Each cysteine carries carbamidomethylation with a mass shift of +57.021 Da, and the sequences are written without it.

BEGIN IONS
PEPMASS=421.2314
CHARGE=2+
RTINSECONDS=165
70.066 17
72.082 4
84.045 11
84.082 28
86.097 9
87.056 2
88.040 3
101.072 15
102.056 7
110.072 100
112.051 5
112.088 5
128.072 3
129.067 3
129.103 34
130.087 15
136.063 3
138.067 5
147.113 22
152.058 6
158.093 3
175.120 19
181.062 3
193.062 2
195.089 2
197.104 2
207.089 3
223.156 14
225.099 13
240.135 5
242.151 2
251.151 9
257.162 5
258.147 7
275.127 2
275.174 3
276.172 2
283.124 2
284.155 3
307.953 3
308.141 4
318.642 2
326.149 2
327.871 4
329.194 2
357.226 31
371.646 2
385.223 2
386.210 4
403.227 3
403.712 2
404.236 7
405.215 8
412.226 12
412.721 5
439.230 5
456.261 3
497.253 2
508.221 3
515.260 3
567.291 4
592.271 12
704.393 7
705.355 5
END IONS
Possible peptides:
- HSTIQQK, 0.99
PTMs: none
Chemical formula: C35H60N12O12
Species: Homo sapiens
Order not shown by the fragments: none
Interpreted peaks: imm(Q-NH3) = 84.05; imm(K-NH3) = 84.08; imm(L/I) = 86.10; imm(Q) = 101.07; imm(H) = 110.07; y1-H2O = 129.10; y1-NH3 = 130.09; y1 = 147.11; a2 = 197.10; b2-H2O = 207.09; b2 = 225.10; internal-IQ = 242.15; y2-H2O = 257.16; y2-NH3 = 258.15; y2 = 275.17; b3-H2O = 308.14; b3 = 326.15; y3-H2O = 385.22; y3-NH3 = 386.21; y3 = 403.23; precursor-H2O++ = 412.23; precursor-NH3++ = 412.72; b4 = 439.23; b5 = 567.29; y6 = 704.39

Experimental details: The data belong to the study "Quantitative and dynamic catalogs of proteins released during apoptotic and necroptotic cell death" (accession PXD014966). The sample was sourced from Homo sapiens. The study maps proteins released by human myeloid cells undergoing TNF-induced apoptosis or necroptosis using label-free proteomics in time-course experiments. These runs are total proteomes of cells treated with vehicle, a caspase inhibitor, or TNF plus a SMAC mimetic for 1 to 7 hours. Sample conditions: time: 1 h; method: label-free. The proteins had been digested by trypsin. Fragmentation: HCD.